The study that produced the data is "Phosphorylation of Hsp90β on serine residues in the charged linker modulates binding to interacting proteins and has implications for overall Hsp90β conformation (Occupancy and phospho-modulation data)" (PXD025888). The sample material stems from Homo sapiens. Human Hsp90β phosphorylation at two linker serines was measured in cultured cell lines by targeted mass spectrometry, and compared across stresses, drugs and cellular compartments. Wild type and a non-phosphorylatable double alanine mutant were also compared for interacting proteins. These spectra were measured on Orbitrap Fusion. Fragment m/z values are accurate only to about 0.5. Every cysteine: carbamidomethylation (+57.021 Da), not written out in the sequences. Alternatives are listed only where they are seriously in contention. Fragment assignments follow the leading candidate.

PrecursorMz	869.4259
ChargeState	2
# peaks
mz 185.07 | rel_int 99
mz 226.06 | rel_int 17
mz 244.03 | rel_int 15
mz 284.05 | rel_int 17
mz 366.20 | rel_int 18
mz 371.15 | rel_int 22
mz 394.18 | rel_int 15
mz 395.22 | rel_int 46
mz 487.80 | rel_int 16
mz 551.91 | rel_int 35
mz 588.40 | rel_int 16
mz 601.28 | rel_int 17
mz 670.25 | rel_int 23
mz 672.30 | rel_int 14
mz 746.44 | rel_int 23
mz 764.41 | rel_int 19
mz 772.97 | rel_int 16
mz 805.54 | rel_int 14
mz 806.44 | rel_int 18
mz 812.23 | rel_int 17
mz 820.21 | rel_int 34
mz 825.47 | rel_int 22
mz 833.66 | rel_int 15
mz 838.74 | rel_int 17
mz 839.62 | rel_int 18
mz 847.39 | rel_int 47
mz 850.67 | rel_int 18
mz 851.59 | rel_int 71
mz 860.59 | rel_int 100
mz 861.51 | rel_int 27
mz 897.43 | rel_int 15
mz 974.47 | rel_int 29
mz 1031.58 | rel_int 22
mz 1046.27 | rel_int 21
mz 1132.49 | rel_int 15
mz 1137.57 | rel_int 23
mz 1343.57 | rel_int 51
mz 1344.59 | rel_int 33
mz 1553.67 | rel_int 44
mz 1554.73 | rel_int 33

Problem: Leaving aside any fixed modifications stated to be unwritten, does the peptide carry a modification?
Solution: Yes, the peptide has a heavy SILAC label on R4 and a heavy SILAC label on R16.

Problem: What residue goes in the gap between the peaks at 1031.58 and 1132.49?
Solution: The interval measures 100.91 and matches threonine (T), residue mass 101.05.

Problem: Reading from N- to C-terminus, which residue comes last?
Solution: Arginine (R).

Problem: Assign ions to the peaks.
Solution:
* 185.07 = y1
* 371.15 = y3
* 601.28 = y5
* 1031.58 = y9
* 1132.49 = y10
* 1343.57 = y12
* 672.30 = y12++
* 395.22 = b4
* 1137.57 = b11
* 1553.67 = b15
* 588.40 = b6-H2O
* 487.80 = y8++ or b10++
* 746.44 = b8-H2O or y13-H2O++
* 764.41 = y6 or b8
* 974.47 = y8 or b10
* 860.59 = precursor-H2O++
* 1344.59 = y12 isotope
* 1554.73 = b15 isotope

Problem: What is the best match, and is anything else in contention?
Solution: GGNR(+10)PNTGPLYTEADR(+10)
Chance of being right: 0.99
Could also be: none in contention